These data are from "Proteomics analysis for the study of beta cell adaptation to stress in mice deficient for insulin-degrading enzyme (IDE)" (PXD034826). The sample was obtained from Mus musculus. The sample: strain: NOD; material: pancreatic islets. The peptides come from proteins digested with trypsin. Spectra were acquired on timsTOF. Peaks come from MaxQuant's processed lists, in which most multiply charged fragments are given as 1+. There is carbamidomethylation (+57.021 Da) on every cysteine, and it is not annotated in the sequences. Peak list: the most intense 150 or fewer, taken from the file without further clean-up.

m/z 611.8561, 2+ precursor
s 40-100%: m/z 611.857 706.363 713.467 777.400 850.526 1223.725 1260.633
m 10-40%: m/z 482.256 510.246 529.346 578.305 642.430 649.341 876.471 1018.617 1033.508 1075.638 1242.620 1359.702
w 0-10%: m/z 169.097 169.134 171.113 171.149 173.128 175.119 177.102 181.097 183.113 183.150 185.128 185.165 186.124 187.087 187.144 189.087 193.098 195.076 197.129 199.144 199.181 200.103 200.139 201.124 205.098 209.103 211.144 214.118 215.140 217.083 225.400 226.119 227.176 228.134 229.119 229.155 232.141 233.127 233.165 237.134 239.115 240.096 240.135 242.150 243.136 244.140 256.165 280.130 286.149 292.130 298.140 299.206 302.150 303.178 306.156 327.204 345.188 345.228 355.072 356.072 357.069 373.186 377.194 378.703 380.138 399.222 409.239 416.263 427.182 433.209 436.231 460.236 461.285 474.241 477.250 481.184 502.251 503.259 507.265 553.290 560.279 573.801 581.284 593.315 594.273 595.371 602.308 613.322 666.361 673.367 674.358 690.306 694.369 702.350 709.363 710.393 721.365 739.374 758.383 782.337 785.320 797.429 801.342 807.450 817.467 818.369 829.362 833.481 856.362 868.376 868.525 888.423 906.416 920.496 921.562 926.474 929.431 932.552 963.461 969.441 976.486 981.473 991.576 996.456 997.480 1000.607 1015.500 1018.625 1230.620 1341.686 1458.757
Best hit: FGPAHALIIAGR - very high
Monoisotopic mass: 1221.6982 Da
Explained intensity: 41%
Backbone bonds with an ion: 11 of 11
From protein: Solute carrier family 2, facilitated glucose transporter member 2 (Slc2a2, P14246)
Organism: Mus musculus
Neutral mass: 1221.698 Da
Residues whose order the peaks leave open: none
Matched peaks:
y1 175.119
a2 177.102
b2-H2O 187.087
b2 205.098
internal GPA 226.119
y2 232.141
internal IAG 242.150
y3-NH3 286.149
b3 302.150
y3 303.178
internal PAH 306.156
b4 373.186
internal PAHA 377.194
y4 416.263
y9(2+) 461.285
b5 510.246
y5 529.346
a6 553.290
b6 581.284
precursor(2+) 611.857
y6 642.430
b7 694.369
y7 713.467
b8 807.450
y8 850.526
y9 921.562
b10 991.576
y10 1018.617
y11 1075.638